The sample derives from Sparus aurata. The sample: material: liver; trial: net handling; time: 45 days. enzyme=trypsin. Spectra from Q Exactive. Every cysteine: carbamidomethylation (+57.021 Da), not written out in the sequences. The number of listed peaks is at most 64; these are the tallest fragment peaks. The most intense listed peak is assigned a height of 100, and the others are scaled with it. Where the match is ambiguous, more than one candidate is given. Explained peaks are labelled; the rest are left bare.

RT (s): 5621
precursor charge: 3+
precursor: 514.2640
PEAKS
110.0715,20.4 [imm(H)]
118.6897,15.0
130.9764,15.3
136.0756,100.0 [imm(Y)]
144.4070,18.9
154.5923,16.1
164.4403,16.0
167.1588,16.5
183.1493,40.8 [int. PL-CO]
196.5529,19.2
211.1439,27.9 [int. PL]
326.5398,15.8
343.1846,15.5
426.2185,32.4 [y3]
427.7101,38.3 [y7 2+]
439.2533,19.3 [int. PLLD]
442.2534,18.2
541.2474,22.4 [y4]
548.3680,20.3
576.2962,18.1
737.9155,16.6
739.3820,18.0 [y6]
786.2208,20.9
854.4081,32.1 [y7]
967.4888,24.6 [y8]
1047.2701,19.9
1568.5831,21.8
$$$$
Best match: EAYPLLDVVDHNR
ID confidence: fairly high, 90%
Competing matches: none
Theoretical neutral mass: 1539.7682 Da; Precursor mass error: +1.3 ppm; Share of listed intensity explained: 57%; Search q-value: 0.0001; Source protein: Haloacid dehalogenase-like hydrolase domain-containing 5 (HDHD5, A0A671U0D4); Location: 164-176; Species: Sparus aurata; Measured neutral mass: 1539.770 Da